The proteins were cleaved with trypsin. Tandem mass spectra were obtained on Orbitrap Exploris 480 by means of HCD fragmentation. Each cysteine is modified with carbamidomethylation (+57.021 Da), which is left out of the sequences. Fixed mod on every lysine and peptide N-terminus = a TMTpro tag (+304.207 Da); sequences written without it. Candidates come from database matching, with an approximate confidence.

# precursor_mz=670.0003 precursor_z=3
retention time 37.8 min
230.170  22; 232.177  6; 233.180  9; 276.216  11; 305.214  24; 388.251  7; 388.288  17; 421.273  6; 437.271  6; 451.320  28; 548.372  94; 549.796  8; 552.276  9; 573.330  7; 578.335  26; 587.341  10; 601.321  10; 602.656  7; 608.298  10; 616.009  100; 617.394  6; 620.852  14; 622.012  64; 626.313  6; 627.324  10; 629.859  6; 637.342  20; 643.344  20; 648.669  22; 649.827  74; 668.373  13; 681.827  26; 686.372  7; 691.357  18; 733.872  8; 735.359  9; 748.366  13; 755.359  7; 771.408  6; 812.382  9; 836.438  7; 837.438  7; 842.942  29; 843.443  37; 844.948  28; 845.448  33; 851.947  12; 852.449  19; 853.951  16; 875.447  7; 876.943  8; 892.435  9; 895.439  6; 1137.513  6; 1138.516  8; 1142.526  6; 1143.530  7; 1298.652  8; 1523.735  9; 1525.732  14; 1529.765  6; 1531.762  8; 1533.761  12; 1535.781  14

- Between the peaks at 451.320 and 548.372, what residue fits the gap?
  The gap equals 97.052 and corresponds to proline (P), which has a residue mass of 97.053.

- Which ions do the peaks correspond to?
  451.32 is y1 +K; 548.37 is y2 +P; 627.32 is y8^2; 735.36 is y10^2 +SE; 626.31 is b3 +M(ox)SS; 755.36 is b4 +E; 812.38 is b5 +G; 617.39 is y3-H3PO4; 578.34 is y8-H3PO4^2; 686.37 is y10-H3PO4^2; 608.30 is b3-H2O; 691.36 is b4-CH4SO; 681.83 is b10-H3PO4^2; 637.34 is p-H3PO4^3; 648.67 is p-CH4SO^3; 305.21 is whole tag

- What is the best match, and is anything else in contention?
  M(ox)SSEGPPRMS(ph)PK
Certainty: 0.99
Alternatives: nothing close

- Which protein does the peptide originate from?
  Ataxin-2 (ATXN2, Q99700), residues 615 to 626.

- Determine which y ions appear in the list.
  y1, y2, y8 and y10.